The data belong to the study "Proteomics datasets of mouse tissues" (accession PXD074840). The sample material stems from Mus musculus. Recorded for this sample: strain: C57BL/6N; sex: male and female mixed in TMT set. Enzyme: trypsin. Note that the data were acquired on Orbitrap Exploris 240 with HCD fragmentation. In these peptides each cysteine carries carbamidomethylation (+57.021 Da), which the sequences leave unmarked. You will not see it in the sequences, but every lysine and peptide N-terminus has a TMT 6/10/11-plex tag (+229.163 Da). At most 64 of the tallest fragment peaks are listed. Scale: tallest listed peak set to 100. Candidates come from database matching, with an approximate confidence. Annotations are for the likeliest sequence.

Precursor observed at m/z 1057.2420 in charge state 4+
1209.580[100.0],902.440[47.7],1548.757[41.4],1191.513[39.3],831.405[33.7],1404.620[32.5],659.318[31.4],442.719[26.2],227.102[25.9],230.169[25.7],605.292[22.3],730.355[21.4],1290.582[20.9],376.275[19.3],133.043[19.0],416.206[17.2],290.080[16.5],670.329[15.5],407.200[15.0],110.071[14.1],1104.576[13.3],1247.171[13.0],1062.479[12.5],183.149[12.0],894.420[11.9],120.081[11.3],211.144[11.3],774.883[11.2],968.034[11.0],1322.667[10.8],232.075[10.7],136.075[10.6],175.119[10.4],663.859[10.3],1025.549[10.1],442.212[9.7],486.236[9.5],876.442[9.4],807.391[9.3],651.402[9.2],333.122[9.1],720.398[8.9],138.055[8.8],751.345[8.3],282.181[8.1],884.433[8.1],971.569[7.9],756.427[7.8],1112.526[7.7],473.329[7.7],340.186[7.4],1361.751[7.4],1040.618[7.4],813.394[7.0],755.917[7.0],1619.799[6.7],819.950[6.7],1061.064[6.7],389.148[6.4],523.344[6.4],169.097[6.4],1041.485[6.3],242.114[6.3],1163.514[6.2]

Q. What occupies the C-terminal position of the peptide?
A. It is arginine (R).

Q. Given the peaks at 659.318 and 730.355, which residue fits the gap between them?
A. Gap of 71.037 observed, consistent with residue mass 71.037 for alanine (A).

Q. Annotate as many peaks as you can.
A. 175.119 is y1 +R, 670.329 is y6, 807.391 is y7 +H, 894.420 is y8 +S, 1041.485 is y9 +F, 1112.526 is y10 +A, 1209.580 is y11 +P, 605.292 is y11²⁺, 1322.667 is y12 +I, 1548.757 is y14 +PE, 774.883 is y14²⁺, 1619.799 is y15 +A, 659.318 is b4, 730.355 is b5 +A, 831.405 is b6 +T, 902.440 is b7 +A, 1062.479 is b8 +C, 1191.513 is b9 +E, 1290.582 is b10 +V, 1404.620 is b11 +N, 813.394 is b6-H2O, 884.433 is b7-H2O, 1163.514 is a9, 169.097 is int(AP), 183.149 is int(PL-CO), 211.144 is int(PL), 227.102 is int(PE), 232.075 is int(AC), 282.181 is int(PLA), 290.080 is int(CE), 333.122 is int(TAC), 340.186 is int(PEI), 389.148 is int(CEV), 442.212 is int(PLAC), 110.071 is imm(H), 120.081 is imm(F), 133.043 is imm(C(cam)), 136.075 is imm(Y), 230.169 is tag ion

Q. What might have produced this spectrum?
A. EGQDATACEVNPLACLSQTATCAPEIPAFSHGGFAYR
Estimated confidence: 99%

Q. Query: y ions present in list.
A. y1, y6, y7, y8, y9, y10, y11, y12, y14 and y15.